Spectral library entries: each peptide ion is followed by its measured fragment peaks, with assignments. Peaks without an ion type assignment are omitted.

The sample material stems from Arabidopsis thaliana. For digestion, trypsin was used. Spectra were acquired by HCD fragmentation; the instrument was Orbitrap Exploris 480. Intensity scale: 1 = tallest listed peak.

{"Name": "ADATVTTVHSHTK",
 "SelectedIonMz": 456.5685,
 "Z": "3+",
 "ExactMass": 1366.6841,
 "m_z": [129.103, 147.113, 159.077, 187.072, 240.098, 248.162, 270.110, 288.120, 367.211, 405.220, 439.232, 454.241, 472.254, 505.278, 546.794, 555.798, 591.314, 609.312, 708.384, 809.430, 892.466, 910.477, 1009.543],
 "rel_int": [0.307, 0.277, 0.608, 1.000, 0.121, 0.140, 0.160, 0.156, 0.121, 0.091, 0.103, 0.099, 0.307, 0.264, 0.126, 0.139, 0.162, 0.436, 0.289, 0.386, 0.142, 0.769, 0.214],
 "label": ["y1-18", "y1", "a2", "b2", "b3-18", "y2", "int(DAT-18)", "int(DAT)", "y3-18", "y7^2+", "int(TTVH)", "y4-18", "y4", "y9^2+", "y10-18^2+", "y10^2+", "y11^2+", "y5", "y6", "y7", "y8-18", "y8", "y9"]}
ID confidence: 99%

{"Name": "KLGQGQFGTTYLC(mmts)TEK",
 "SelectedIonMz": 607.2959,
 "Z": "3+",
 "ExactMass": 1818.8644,
 "m_z": [120.081, 129.103, 130.087, 136.076, 147.113, 186.088, 231.099, 237.124, 242.187, 265.118, 276.156, 377.206, 484.289, 500.769, 526.201, 595.319, 612.348, 639.285, 731.419, 759.420, 802.347, 816.439, 899.479, 903.401, 1004.443, 1043.456, 1061.466, 1208.546],
 "rel_int": [0.987, 1.000, 0.154, 0.543, 0.235, 0.181, 0.073, 0.159, 0.122, 0.125, 0.076, 0.159, 0.089, 0.105, 0.454, 0.108, 0.407, 0.635, 0.070, 0.118, 0.488, 0.100, 0.123, 0.280, 0.161, 0.137, 0.145, 0.062],
 "label": ["immonium F", "y1-18", "y1-17", "immonium Y", "y1", "int(GQ)", "int(TE)", "int(TY-28)", "b2", "int(TY)", "y2", "y3", "b5", "b10-18^2+", "y4", "b6-17", "b6", "y5", "a7", "b7", "y6", "b8", "b9-18", "y7", "y8", "y9-18", "y9", "y10"]}
ID confidence: 99%

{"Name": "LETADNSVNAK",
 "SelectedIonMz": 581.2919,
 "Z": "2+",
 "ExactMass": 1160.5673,
 "m_z": [129.103, 130.087, 145.097, 147.113, 155.082, 173.092, 186.089, 200.141, 202.083, 213.088, 215.140, 218.151, 231.098, 243.135, 288.120, 315.167, 326.172, 332.194, 344.182, 431.262, 460.227, 512.235, 515.745, 518.295, 572.286, 615.310, 632.338, 730.341, 747.365, 800.393, 818.402, 901.442, 902.426, 919.451, 1030.485, 1048.492],
 "rel_int": [0.098, 0.026, 0.169, 0.100, 0.058, 0.176, 0.029, 0.038, 0.031, 0.045, 1.000, 0.096, 0.043, 0.724, 0.041, 0.077, 0.085, 0.366, 0.092, 0.118, 0.031, 0.024, 0.030, 0.116, 0.060, 0.033, 0.215, 0.055, 0.503, 0.029, 0.366, 0.043, 0.070, 0.952, 0.079, 0.161],
 "label": ["y1-18", "y1-17", "int(TA-28)", "y1", "int(TA-18)", "int(TA)", "int(NA)", "y2-18", "int(NS)", "int(ET-18)", "a2", "y2", "int(ET)", "b2", "int(TAD)", "y3-17", "b3-18", "y3", "b3", "y4", "y9^2+", "b5-18", "y10-18^2+", "y5", "parent-18^2+", "y6-17", "y6", "y7-17", "y7", "y8-18", "y8", "y9-18", "y9-17", "y9", "y10-18", "y10"]}
ID confidence: 99%

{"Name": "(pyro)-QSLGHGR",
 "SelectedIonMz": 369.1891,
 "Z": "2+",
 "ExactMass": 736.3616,
 "m_z": [158.093, 167.093, 171.077, 171.113, 175.120, 195.088, 199.072, 213.615, 215.115, 232.141, 240.136, 252.111, 258.146, 270.157, 284.161, 294.146, 304.668, 312.157, 313.673, 352.175, 360.184, 409.196, 426.222, 478.243, 506.238, 539.307, 563.257, 626.340],
 "rel_int": [0.036, 0.111, 0.075, 0.020, 0.188, 0.131, 0.069, 0.565, 0.019, 0.645, 0.021, 0.018, 0.070, 0.136, 0.034, 0.049, 0.024, 0.060, 0.071, 0.041, 0.171, 0.082, 1.000, 0.143, 0.049, 0.137, 0.028, 0.016],
 "label": ["y1-17", "int(GH-28)", "a2", "int(LG)", "y1", "int(GH)", "b2", "y4^2+", "y2-17", "y2", "int(SLG-18)", "int(GHG)", "int(SLG)", "y5^2+", "a3", "b3-18", "y6-18^2+", "b3", "y6^2+", "y3-17", "parent-18^2+", "y4-17", "y4", "a5", "b5", "y5", "b6", "y6"]}
ID confidence: 99%

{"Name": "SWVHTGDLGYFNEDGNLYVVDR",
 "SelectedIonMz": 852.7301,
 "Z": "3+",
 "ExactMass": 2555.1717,
 "m_z": [120.081, 136.076, 159.092, 175.119, 216.098, 234.124, 244.094, 246.125, 262.119, 274.120, 290.146, 372.189, 389.215, 488.284, 510.248, 593.283, 651.346, 764.434, 783.345, 878.474, 896.432, 918.461, 935.503, 953.446, 1050.525, 1088.524, 1116.508, 1161.568, 1179.566, 1263.585, 1276.584, 1293.601, 1377.621],
 "rel_int": [1.000, 0.873, 0.089, 0.353, 0.055, 0.100, 0.136, 0.057, 0.215, 0.109, 0.194, 0.069, 0.389, 0.496, 0.090, 0.059, 0.633, 0.263, 0.119, 0.080, 0.184, 0.065, 0.585, 0.535, 0.692, 0.220, 0.507, 0.094, 0.235, 0.283, 0.119, 0.295, 0.097],
 "label": ["immonium F", "immonium Y", "immonium W", "y1", "int(NE-28)", "int(FN-28)", "int(NE)", "a2", "int(FN)", "b2", "y2", "y3-17", "y3", "y4", "b4", "b5-18", "y5", "y6", "b7", "y7", "b8", "y8-17", "y8", "b9", "y9", "a10", "b10", "y10-18", "y10", "b11", "y11-17", "y11", "b12"]}
ID confidence: 99%